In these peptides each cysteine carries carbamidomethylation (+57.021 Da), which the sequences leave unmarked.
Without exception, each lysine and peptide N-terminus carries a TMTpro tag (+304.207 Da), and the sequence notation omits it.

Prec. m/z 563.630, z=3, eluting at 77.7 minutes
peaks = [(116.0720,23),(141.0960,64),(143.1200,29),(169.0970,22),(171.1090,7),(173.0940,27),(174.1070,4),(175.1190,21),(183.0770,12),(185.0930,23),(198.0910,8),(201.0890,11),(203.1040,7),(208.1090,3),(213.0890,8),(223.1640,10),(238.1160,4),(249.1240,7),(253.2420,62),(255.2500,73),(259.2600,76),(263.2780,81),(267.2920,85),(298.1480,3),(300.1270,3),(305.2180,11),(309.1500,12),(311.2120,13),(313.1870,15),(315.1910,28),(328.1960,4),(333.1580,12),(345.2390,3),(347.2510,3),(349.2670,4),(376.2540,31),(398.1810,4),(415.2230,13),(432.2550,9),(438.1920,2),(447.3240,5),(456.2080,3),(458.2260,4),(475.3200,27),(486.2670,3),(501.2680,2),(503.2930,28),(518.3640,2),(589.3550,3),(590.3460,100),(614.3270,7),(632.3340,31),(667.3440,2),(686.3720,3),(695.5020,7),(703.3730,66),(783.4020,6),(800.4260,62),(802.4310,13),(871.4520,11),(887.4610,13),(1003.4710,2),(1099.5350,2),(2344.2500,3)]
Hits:
#1 AVDPDSPAEASGLR	0.99
Theoretical neutral mass: 1687.8702 Da; Matched intensity: 36%; Bonds covered: 10 of 13; Protein match: Na(+)/H(+) exchange regulatory cofactor NHE-RF (Slc9a3r1, G3GTH2); Location: 176-189; Observed mass: 1687.868 Da
Fragment assignments: {"y1": 175.1190, "y4": 432.2550, "y5": 503.2930, "y6": 632.3340, "y7": 703.3730, "y8": 800.4260, "y9": 887.4610, "y11": 1099.5350, "b1": 376.2540, "b2": 475.3200, "b3": 590.3460, "b5": 802.4310, "y3-NH3": 328.1960, "y5-NH3": 486.2670, "y6-H2O": 614.3270, "y8-NH3": 783.4020, "b6-H2O": 871.4520, "a2": 447.3240, "internal PAEAS": 456.2080}

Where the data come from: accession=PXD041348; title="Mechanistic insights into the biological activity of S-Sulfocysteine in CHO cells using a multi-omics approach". The specimen is from Cricetulus griseus. Sample details: run type: fraction series; strain: CHO-K1 GS; material: cells; extract: tryptic peptides, high pH reversed-phase fraction; fraction: fraction 1. Cleaved with trypsin. For these measurements the instrument was timsTOF Pro.